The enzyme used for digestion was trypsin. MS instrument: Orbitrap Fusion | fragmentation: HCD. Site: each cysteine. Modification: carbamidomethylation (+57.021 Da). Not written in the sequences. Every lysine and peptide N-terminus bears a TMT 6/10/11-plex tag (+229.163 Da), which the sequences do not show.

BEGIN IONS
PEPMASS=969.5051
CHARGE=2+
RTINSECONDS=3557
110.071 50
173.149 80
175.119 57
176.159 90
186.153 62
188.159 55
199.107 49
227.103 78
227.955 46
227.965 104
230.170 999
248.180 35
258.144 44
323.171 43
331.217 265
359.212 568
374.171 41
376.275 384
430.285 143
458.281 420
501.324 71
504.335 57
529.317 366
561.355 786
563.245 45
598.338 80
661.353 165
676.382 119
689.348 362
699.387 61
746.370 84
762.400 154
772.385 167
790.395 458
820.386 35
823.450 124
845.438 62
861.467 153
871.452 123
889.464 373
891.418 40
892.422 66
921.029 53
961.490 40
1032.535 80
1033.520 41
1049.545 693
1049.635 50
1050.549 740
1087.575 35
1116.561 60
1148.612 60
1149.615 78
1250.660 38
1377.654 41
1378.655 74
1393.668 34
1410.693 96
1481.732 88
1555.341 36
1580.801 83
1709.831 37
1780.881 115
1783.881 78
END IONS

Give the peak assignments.
y1 +K (376.275) | y2 +Q (504.335) | y3 +G (561.355) | y4 +D (676.382) | y5 +F (823.450) | y7 +PE (1049.545) | y8 +V (1148.612) | b1 +E (359.212) | b2 +V (458.281) | b3 +A (529.317) | b4 +C (689.348) | b5 +T (790.395) | b6 +V (889.464) | b10 (1377.654) | b5-18 (772.385) | b6-18 (871.452) | a1 (331.217) | a2 (430.285) | a3 (501.324) | a4 (661.353) | a5 (762.400) | a6 (861.467) | PE-28 internal (199.107) | PE internal (227.103) | PEF internal (374.171) | intact tag (230.170) | y7 iso1 (1050.549) | y8 iso1 (1149.615)

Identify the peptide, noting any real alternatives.
EVACTVPEFDGQK - confident, 99%